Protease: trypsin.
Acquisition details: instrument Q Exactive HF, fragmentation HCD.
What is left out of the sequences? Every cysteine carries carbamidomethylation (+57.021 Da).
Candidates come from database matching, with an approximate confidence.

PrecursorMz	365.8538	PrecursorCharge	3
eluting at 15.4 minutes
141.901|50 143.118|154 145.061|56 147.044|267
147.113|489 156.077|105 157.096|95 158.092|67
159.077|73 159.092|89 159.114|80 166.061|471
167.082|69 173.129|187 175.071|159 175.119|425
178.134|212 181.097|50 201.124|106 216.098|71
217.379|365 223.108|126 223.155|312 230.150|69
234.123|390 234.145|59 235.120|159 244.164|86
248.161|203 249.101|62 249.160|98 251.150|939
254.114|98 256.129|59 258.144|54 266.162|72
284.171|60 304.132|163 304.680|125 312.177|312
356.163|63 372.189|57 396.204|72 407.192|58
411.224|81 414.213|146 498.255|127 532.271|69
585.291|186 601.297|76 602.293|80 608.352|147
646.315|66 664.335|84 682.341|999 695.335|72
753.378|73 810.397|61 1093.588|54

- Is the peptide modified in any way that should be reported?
  No modification to report.

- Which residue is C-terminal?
  Lysine, K.

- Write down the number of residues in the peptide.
  9 residues.

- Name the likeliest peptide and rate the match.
  - YLHPSSYTK [almost certain, 99%]

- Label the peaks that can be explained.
  y1 at 147.11, y2-H2O at 230.15, y2 at 248.16, a2 at 249.16, b3-H2O at 396.20, y3 at 411.22, b3 at 414.21, y4 at 498.26, y5 at 585.29, y6-H2O at 664.34, y6 at 682.34

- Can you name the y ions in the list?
  y1, y2, y3, y4, y5 and y6.

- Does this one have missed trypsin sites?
  None present.